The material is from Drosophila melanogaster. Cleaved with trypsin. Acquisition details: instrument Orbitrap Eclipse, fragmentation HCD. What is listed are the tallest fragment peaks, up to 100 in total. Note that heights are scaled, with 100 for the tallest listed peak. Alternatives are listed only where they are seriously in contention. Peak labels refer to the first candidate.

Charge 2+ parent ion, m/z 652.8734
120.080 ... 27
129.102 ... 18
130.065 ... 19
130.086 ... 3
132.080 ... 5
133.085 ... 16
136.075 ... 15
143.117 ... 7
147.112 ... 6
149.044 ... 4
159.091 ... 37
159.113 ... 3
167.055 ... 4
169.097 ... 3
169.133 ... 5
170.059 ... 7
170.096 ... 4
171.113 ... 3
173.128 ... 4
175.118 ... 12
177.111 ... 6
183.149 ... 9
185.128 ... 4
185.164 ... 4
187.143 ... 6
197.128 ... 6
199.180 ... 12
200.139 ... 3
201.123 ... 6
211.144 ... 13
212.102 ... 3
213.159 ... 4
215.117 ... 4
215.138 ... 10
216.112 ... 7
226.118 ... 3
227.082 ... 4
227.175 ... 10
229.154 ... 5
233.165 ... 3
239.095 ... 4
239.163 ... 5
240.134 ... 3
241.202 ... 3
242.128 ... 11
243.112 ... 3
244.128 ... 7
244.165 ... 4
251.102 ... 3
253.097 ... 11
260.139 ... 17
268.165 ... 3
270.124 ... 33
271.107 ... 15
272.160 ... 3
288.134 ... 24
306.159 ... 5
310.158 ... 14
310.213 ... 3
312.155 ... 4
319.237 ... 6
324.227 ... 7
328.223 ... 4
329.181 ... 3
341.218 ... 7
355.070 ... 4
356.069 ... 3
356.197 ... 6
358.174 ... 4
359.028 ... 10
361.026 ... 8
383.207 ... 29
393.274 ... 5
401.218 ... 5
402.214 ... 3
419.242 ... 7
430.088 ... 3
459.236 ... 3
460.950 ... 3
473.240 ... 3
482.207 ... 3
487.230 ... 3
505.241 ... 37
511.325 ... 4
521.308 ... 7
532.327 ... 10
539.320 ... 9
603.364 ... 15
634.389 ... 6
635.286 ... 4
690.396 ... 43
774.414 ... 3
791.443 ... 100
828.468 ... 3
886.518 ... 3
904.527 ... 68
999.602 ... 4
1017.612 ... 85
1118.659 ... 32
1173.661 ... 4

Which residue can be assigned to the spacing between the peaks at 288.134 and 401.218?
The gap comes to 113.084. The residue that fits is leucine or isoleucine (L/I), residue mass 113.084.

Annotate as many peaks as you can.
mz,ion
175.118,y1
306.159,y2
419.242,y3
532.327,y4
603.364,y5
690.396,y6
791.443,y7
904.527,y8
1017.612,y9
1118.659,y10
288.134,b2
401.218,b3
402.214,y3-NH3
774.414,y7-NH3
270.124,b2-H2O
383.207,b3-H2O
260.139,a2
185.128,int(AL)
187.143,int(TL-CO)
197.128,int(TL-H2O)
199.180,int(LL-CO)
215.138,int(TL)
227.175,int(LL)
272.160,int(SAL)
310.213,int(TLL-H2O)
328.223,int(TLL)
159.091,imm. W

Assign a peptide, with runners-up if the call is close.
WTLLTSALLMR - 99%

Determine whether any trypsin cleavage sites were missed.
None were missed.

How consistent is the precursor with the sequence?
Since the calculated m/z is 652.8734, the error works out to 0.0 ppm.